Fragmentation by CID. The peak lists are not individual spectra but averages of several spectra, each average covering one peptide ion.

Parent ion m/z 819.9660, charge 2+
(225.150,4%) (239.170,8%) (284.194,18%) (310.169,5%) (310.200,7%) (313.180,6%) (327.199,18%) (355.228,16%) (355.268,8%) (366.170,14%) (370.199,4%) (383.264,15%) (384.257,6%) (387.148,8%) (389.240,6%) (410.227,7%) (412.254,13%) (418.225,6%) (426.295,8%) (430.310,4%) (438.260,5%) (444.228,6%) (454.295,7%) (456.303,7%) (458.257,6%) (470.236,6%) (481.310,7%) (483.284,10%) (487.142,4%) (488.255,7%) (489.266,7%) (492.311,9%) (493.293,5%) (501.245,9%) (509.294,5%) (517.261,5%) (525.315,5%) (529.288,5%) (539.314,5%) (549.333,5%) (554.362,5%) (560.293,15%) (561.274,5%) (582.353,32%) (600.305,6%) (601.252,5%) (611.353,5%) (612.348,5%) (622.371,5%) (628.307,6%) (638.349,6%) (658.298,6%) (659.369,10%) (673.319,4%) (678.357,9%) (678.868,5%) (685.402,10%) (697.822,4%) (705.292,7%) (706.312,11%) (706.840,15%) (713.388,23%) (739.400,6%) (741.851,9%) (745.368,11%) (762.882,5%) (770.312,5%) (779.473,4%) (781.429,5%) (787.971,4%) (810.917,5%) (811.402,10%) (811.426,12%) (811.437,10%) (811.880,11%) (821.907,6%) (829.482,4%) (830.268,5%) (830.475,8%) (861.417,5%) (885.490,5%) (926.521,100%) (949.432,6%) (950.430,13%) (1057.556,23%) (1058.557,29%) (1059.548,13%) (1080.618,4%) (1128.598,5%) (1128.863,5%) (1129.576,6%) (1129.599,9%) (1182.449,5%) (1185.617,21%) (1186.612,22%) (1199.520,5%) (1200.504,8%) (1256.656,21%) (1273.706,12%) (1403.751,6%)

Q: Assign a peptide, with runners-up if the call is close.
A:
1. LAVVAGAMPGLVAAAAEK (almost certain)

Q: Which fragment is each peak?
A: 284.194 [b3+]; 313.180 [internal VAAA]; 327.199 [internal VVAG]; 355.228 [internal LVAA]; 355.268 [a4+]; 383.264 [b4+]; 418.225 [y4+]; 438.260 [internal PGLVA]; 454.295 [b5+]; 489.266 [y5+]; 493.293 [b6-H2O+]; 529.288 [y11++]; 554.362 [a7+]; 560.293 [y6+]; 582.353 [b7+]; 659.369 [y7+]; 678.357 [y15++]; 678.868 [y15++ iso1]; 685.402 [a8+]; 713.388 [b8+]; 811.437 [precursor-NH3++]; 829.482 [y9+]; 926.521 [y10+]; 1057.556 [y11+]; 1058.557 [y11+ iso1]; 1059.548 [y11+ iso2]; 1128.598 [y12+]; 1185.617 [y13+]; 1186.612 [y13+ iso1]; 1256.656 [y14+]

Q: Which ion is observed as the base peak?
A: That peak, m/z 926.521, is y10+: the last 10 residues (PGLVAAAAEK), charge 1+.

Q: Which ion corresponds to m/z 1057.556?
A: The ion observed at m/z 1057.556 is y11+. It represents the last 11 residues (MPGLVAAAAEK), charge 1+.

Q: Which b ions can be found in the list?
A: b3, b4, b5, b7 and b8.